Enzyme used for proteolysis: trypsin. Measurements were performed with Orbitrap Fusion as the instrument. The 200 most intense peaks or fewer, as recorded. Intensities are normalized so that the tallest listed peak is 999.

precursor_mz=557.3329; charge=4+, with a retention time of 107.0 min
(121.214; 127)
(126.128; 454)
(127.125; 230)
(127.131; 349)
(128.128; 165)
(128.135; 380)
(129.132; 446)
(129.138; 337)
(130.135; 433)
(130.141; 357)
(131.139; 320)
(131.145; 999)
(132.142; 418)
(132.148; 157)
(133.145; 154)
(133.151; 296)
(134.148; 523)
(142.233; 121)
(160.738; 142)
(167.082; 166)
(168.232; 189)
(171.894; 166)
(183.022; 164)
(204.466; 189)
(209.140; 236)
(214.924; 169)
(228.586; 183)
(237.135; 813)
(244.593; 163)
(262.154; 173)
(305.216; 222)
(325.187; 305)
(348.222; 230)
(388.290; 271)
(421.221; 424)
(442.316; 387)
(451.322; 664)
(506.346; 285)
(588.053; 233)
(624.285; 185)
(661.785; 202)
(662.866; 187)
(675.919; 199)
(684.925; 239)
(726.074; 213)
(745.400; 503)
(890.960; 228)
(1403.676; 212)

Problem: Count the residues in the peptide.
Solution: 14 amino acid residues.

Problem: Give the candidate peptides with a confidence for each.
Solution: {"HVPSPLNLEEVQK[TMTpro]K[TMTpro]": "very high, 99%"}

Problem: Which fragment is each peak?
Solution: 126.128 -> reporter, 127.125 -> reporter, 127.131 -> reporter, 128.128 -> reporter, 128.135 -> reporter, 129.132 -> reporter, 129.138 -> reporter, 130.135 -> reporter, 130.141 -> reporter, 131.139 -> reporter, 131.145 -> reporter, 132.142 -> reporter, 132.148 -> reporter, 133.145 -> reporter, 133.151 -> reporter, 134.148 -> reporter, 209.140 -> a2, 237.135 -> b2, 305.216 -> intact tag, 325.187 -> internal PLN, 421.221 -> b4, 442.316 -> y2²⁺, 451.322 -> y1, 506.346 -> y3²⁺, 675.919 -> y6-H2O²⁺, 684.925 -> y6²⁺, 745.400 -> b7

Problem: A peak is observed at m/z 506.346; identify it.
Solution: What appears at m/z 506.346 is y3²⁺, namely the last 3 residues (QKK), charge 2+.

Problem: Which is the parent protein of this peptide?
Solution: SH3-containing GRB2-like protein 3-interacting protein 1 (Sgip1, Q8VD37), residues 368 to 381.